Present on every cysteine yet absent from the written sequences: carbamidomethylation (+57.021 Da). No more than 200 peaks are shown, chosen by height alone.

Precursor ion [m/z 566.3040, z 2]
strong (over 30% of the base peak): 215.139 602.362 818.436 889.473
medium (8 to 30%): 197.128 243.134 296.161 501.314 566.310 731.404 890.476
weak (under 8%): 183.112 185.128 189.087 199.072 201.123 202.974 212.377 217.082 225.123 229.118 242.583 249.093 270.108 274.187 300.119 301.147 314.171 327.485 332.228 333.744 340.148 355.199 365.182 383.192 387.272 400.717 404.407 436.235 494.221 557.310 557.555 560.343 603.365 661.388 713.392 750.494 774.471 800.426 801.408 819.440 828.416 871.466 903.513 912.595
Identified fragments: 274.19 = y2 +VR | 387.27 = y3 +I | 501.31 = y4 +N | 602.36 = y5 +T | 731.40 = y6 +E | 818.44 = y7 +S | 889.47 = y8 +A | 243.13 = b2 +EI | 314.17 = b3 +A | 713.39 = y6-H2O | 800.43 = y7-H2O | 801.41 = y7-NH3 | 400.72 = y7-H2O(2+) | 871.47 = y8-H2O | 436.24 = y8-H2O(2+) | 225.12 = b2-H2O | 296.16 = b3-H2O | 383.19 = b4-H2O | 215.14 = a2 | 185.13 = int IA | 189.09 = int SE-CO | 199.07 = int SE-H2O | 217.08 = int SE | 603.37 = y5+i | 819.44 = y7+i | 890.48 = y8+i
Interpretation: EIASETNIVR, confident
Mods: none; Molecular formula: C47H82N14O18; Precursor mass error: +0.3 ppm; Organism: Chaetomium thermophilum; Observed mass: 1130.593 Da; Order not fixed by the main ion series: E1-I2, V9-R10

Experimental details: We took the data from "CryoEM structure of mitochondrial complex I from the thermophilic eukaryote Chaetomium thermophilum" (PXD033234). The specimen is from Thermochaetoides thermophila. Recorded for this sample: material: purified mitochondrial complex I. Digestion was done with trypsin. Instrument = Orbitrap Fusion Lumos; fragmentation = HCD.